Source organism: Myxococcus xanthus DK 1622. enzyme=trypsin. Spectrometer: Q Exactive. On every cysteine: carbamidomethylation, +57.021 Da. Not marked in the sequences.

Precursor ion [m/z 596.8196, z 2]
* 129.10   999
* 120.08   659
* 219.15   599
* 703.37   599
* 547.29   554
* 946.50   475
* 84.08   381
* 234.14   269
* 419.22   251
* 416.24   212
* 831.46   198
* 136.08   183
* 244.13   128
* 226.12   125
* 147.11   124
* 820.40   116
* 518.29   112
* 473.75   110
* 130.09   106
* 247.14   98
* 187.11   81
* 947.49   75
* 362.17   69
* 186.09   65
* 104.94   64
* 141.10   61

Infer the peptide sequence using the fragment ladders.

Given a precursor m/z of 596.8196 and a charge of 2+, the neutral mass equals 1191.625 Da.

Stepping through the y ions from the C-terminus, beginning from water plus a proton (19.018):
y1 147.11: +128.09 = K
y2 234.14: +87.03 = S
y4 419.22: +185.08 = a gap (could be A + N, or G + Q, in either order)
y5 518.29: +99.07 = V
y7 703.37: +185.08 = a gap (could be A + N, or G + Q, in either order)
y8 831.46: +128.09 = K
y9 946.50: +115.04 = D
Last y -> MH+ (whole peptide): 246.13 = a gap (could be F + V, in either order)

b-ion ladder, read starting at the N-terminus, from a single proton (1.007):
b2 247.14: +246.13 = a gap (could be F + V, in either order)
b3 362.17: +115.03 = D
b5 547.29: +185.12 = a gap (could be G + K, in either order)

Joining the ladders at b 547.29 and y 703.37: 57.02 = G
Joining the ladders at b 547.29 and y 518.29: 128.06 = Q

Result: [246.13]DKGQV[185.08]SK, incomplete where a mass is shown.

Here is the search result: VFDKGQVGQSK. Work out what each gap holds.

VF accounts for the 246.13 gap (calc. 246.137).
GQ accounts for the 185.08 gap (calc. 185.080).
Calculated mass 1191.625 Da; observed 1191.625 Da.

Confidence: very high, 99%
What each peak is:
84.08  immonium K-NH3
120.08  immonium F
129.10  y1-H2O
130.09  y1-NH3
147.11  y1
186.09  internal GQ
219.15  a2
234.14  y2
244.13  internal DK
247.14  b2
362.17  b3
416.24  y8^2
419.22  y4
473.75  y9^2
518.29  y5
547.29  b5
703.37  y7
831.46  y8
946.50  y9